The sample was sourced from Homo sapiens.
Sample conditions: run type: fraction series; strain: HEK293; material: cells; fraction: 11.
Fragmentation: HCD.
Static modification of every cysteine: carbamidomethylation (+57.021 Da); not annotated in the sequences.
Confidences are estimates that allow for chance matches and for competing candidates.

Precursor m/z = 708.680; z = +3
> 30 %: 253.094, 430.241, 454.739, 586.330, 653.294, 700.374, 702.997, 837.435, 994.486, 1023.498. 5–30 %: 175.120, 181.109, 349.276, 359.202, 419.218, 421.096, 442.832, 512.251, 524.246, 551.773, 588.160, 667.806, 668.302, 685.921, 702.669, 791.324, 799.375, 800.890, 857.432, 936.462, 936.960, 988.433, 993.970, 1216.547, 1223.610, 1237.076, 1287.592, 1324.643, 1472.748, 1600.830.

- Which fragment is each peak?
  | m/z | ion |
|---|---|
| 175.120 | y1 +R |
| 359.202 | y3 +PS |
| 430.241 | y4 +A |
| 586.330 | y6 +GV |
| 700.374 | y7 +N |
| 837.435 | y8 +H |
| 419.218 | y8(2+) |
| 454.739 | y9(2+) +A |
| 1023.498 | y10 +D |
| 512.251 | y10(2+) |
| 1223.610 | y12 +SI |
| 1324.643 | y13 +T |
| 800.890 | y15(2+) +EF |
| 857.432 | y16(2+) +I |
| 936.462 | y18(2+) +GT |
| 993.970 | y19(2+) +D |
| 253.094 | b2 +HD |
| 524.246 | b5 +GTI |
| 653.294 | b6 +E |
| 988.433 | b9 +FTS |
| 1216.547 | b11 +ID |
| 1287.592 | b12 +A |
| 702.669 | precursor-H2O(3+) |
| 702.997 | precursor-NH3(3+) |
| 936.960 | y18(2+)+i |

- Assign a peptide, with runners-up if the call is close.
  #1 HDGTIEFTSIDAHNGVAPSR [99%]

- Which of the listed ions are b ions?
  b2, b5, b6, b9, b11 and b12.

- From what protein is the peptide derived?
  Serine/threonine-protein kinase VRK1 (VRK1, Q99986), residues 221 to 240.

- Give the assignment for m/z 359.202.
  m/z 359.202 represents y3, namely the last 3 residues (PSR), charge 1+.

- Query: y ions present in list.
  y1, y3, y4, y6, y7, y8, y9, y10, y12, y13, y15, y16, y18 and y19.